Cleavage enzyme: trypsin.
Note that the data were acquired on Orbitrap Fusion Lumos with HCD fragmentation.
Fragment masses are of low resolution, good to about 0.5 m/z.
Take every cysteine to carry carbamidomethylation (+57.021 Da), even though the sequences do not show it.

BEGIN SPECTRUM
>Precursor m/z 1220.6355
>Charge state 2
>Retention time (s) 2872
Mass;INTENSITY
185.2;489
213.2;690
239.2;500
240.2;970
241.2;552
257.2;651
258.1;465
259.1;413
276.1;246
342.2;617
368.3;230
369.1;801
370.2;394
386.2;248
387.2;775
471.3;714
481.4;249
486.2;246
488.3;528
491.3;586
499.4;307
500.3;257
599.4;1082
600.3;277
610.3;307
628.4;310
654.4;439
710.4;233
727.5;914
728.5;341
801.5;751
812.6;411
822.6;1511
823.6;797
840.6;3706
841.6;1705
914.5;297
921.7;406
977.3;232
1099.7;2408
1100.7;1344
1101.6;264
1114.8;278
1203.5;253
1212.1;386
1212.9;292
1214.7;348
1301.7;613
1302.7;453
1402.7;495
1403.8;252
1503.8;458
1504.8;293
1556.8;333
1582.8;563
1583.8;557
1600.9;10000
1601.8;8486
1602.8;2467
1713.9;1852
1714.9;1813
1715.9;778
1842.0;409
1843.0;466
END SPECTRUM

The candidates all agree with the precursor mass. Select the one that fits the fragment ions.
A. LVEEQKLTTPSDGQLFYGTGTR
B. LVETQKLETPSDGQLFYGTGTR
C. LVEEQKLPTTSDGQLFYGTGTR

C (LVEEQKLPTTSDGQLFYGTGTR).

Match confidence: 0.90
Annotated peaks: 185.2 [a2]; 213.2 [b2]; 276.1 [y2]; 342.2 [b3]; 471.3 [b4]; 491.3 [y5]; 599.4 [b5]; 600.3 [b5 13C]; 654.4 [y6]; 710.4 [b6-NH3]; 727.5 [b6]; 728.5 [b6 13C]; 801.5 [y7]; 812.6 [a7]; 822.6 [b7-H2O]; 840.6 [b7]; 841.6 [b7 13C]; 914.5 [y8]; 921.7 [y17^2]; 1099.7 [y10]; 1100.7 [y10 13C]; 1114.8 [y20^2]; 1214.7 [y11]; 1301.7 [y12]; 1302.7 [y12 13C]; 1402.7 [y13]; 1403.8 [y13 13C]; 1503.8 [y14]; 1504.8 [y14 13C]; 1582.8 [y15-H2O]; 1600.9 [y15]; 1601.8 [y15 13C]; 1713.9 [y16]; 1714.9 [y16 13C]; 1842.0 [y17]; 1843.0 [y17 13C]